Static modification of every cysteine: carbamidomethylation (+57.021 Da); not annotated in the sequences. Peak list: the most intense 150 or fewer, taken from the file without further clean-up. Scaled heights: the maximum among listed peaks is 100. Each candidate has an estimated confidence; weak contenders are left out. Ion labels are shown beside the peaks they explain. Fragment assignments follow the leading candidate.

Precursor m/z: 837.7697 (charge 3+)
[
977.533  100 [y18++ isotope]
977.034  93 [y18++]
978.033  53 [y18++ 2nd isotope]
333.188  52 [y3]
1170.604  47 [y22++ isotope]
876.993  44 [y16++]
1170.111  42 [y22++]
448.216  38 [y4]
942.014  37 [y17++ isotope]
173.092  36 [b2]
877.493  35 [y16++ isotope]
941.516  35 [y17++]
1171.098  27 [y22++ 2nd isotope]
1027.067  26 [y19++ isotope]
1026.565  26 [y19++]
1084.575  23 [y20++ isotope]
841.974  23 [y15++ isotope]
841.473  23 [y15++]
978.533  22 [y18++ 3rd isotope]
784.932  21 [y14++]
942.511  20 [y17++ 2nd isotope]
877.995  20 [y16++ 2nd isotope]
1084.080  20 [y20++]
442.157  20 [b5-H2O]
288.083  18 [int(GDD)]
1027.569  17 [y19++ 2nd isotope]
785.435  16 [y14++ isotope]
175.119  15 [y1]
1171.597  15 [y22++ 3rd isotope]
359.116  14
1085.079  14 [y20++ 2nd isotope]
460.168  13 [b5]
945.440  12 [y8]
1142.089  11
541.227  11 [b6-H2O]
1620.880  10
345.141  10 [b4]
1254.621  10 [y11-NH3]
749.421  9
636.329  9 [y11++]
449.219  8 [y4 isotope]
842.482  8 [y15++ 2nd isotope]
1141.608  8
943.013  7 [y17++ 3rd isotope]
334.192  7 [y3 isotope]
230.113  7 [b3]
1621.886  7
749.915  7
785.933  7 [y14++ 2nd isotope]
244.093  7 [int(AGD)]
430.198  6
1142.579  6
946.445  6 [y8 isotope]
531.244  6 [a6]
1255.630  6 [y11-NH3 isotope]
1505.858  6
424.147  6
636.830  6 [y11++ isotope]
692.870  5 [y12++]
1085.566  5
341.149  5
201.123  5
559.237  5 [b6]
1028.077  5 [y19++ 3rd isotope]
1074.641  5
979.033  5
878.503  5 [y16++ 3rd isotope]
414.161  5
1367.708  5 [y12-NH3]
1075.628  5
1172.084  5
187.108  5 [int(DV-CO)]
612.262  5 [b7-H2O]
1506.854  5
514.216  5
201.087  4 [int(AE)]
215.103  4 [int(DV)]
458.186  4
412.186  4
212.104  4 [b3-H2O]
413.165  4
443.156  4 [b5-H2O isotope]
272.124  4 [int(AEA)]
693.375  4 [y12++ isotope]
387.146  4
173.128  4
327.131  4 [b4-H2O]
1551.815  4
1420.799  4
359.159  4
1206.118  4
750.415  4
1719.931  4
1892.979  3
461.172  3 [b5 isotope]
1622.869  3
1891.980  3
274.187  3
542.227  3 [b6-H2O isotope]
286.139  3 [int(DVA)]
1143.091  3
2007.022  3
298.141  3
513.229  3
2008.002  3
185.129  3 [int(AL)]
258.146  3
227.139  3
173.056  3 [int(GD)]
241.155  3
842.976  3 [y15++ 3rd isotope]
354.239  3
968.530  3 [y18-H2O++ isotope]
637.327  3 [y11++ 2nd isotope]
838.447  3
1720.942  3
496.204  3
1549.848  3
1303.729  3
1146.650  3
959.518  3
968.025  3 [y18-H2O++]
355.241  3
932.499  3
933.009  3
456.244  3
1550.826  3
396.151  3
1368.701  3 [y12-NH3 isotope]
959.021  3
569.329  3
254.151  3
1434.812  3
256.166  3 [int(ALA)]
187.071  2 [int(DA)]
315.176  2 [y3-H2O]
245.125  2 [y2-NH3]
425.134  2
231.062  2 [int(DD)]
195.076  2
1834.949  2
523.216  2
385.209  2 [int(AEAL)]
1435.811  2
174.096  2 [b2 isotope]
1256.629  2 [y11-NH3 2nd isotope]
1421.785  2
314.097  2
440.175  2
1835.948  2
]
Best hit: TAGDDVAEALALLGIRPVWDDASR [very high]
Elemental formula: C109H175N31O37
Calculated mass: 2510.2765 Da
Error: +4.3 ppm
Explained intensity: 81%
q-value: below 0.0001
Neutral mass: 2510.287 Da
Order not shown by the fragments: T1-A2, A11-L12, G14-R16, P17-D20, A22-S23

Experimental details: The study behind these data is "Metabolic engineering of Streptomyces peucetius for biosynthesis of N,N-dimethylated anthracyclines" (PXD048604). The biological source of the sample is Streptomyces peucetius subsp. caesius. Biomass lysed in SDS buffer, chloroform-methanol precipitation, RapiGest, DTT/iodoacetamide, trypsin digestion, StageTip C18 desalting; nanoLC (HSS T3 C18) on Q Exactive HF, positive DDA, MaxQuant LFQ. Proteins were subjected to digestion with trypsin. Mass spectrometer Q Exactive HF, fragmentation HCD.